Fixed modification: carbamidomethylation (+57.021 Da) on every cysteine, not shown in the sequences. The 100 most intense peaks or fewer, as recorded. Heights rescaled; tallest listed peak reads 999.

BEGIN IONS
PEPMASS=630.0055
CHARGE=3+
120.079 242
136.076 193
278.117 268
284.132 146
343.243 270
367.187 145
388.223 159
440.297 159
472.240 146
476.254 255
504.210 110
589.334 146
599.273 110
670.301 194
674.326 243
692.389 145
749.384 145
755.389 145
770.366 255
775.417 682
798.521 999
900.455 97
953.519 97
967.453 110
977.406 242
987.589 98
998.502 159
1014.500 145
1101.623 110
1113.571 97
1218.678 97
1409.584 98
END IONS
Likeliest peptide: YNPEGLLNLVWLNNTK (0.90)
PTMs: none | Calculated monoisotopic mass: 1886.9890 Da | Mass error: +3.0 ppm | Backbone bonds with an ion: 8 of 15 | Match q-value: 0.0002 | Organism: Homo sapiens | Precursor neutral mass: 1886.995 Da | Order not fixed by the main ion series: Y1-N2, P3-E4, G5-L6, L9-V10, N13-K16
Fragment annotation: y4 = 476.254, y5 = 589.334, y6 = 775.417, y8 = 987.589, y9 = 1101.623, b2 = 278.117, b4 = 504.210, b6 = 674.326, b7-NH3 = 770.366, immonium Y = 136.076

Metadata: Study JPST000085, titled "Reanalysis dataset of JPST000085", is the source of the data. Species: Homo sapiens. iPSC (585A1) protein digest analysed without prefractionation on a 2-m monolithic silica C18 capillary column, TripleTOF 5600; searched with ProteinPilot, X!Tandem and Comet against UniProt/Swiss-Prot human, 1% FDR. Recorded for this sample: strain: 585A1 induced pluripotent stem cell line; material: cells. Digestion was done with trypsin. Instrument used: TripleTOF 5600.